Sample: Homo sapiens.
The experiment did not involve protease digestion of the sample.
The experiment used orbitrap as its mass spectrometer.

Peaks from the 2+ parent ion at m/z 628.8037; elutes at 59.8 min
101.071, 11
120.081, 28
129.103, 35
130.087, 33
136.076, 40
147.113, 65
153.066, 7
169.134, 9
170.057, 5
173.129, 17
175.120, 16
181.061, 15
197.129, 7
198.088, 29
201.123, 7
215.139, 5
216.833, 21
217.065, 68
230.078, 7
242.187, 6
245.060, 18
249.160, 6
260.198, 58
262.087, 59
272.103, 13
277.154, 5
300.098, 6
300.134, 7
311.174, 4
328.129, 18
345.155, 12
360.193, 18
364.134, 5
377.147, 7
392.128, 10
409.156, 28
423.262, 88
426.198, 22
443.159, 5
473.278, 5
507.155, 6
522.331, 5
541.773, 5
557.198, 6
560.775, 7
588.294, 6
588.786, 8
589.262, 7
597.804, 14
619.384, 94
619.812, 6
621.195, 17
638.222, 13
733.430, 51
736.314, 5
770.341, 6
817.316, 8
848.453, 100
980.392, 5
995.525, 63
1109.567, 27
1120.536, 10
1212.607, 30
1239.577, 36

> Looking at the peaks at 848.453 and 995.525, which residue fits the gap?
Gap 147.072: phenylalanine (F), residue mass 147.068.

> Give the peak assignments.
147.11  y_1 +K
260.20  y_2 +L
423.26  y_3 +Y
522.33  y_4 +V
619.38  y_5 +P
733.43  y_6 +N
848.45  y_7 +D
995.53  y_8 +F
1109.57  y_9 +N
262.09  b_2 +M[Oxidation]N
409.16  b_3 +F
638.22  b_5 +DN
129.10  y_1-H2O
130.09  y_1-NH3
242.19  y_2-H2O
198.09  b_2-CH4SO
245.06  b_2-NH3
345.16  b_3-CH4SO
392.13  b_3-NH3
507.16  b_4-NH3
621.20  b_5-NH3
817.32  b_7-NH3
980.39  b_8-NH3
169.13  PV-CO internal
197.13  PV internal
230.08  DN internal
249.16  YL-CO internal
277.15  YL internal
311.17  NPV internal
360.19  PVY internal
377.15  NFD internal
426.20  DNPV internal
473.28  PVYL internal
120.08  F immonium
136.08  Y immonium

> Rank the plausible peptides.
M[Oxidation]NFDNPVYLK
Posterior probability: 99%
Other possibilities: none close

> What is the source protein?
Very low-density lipoprotein receptor (VLDLR, P98155), residues 830 to 839.

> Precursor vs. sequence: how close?
m/z (calc) = 628.8026; error = +1.7 ppm.

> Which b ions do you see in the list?
b2, b3 and b5.